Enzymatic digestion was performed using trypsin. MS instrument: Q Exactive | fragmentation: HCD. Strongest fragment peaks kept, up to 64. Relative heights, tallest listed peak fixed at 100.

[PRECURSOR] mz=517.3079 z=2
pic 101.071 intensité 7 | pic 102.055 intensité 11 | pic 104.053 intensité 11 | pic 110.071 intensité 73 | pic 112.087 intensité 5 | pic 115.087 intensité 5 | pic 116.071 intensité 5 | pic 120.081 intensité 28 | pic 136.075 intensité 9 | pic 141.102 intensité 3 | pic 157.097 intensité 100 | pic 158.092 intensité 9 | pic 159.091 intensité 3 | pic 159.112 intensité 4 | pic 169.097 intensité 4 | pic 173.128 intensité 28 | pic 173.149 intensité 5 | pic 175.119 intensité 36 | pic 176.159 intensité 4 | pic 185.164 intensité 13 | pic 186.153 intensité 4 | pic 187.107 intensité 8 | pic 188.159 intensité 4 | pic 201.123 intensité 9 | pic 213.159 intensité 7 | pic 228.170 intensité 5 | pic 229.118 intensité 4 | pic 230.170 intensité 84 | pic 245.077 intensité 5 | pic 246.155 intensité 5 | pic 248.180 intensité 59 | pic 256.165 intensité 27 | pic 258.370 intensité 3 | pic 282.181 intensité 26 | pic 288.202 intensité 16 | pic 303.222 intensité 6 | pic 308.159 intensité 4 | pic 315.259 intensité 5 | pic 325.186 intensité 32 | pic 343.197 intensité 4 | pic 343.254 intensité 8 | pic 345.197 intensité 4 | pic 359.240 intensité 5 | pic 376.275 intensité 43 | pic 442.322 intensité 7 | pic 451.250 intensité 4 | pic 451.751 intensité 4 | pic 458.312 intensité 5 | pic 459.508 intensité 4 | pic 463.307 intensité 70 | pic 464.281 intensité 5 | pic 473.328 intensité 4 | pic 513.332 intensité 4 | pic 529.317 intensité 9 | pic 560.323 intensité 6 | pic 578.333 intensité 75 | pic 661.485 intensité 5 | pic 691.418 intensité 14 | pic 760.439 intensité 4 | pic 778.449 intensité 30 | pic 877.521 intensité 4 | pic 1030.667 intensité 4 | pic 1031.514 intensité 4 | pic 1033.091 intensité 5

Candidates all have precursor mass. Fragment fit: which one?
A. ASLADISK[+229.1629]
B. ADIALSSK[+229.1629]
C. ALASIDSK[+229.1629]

Option C: ALASIDSK[+229.1629].

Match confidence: 99%
Marked peaks: 228.170 = a(3); 230.170 = cleaved tag; 256.165 = b(3); 325.186 = b(4)-H2O; 343.197 = b(4); 376.275 = y(1); 463.307 = y(2); 560.323 = y(3)-H2O; 578.333 = y(3); 691.418 = y(4); 760.439 = y(5)-H2O; 778.449 = y(5)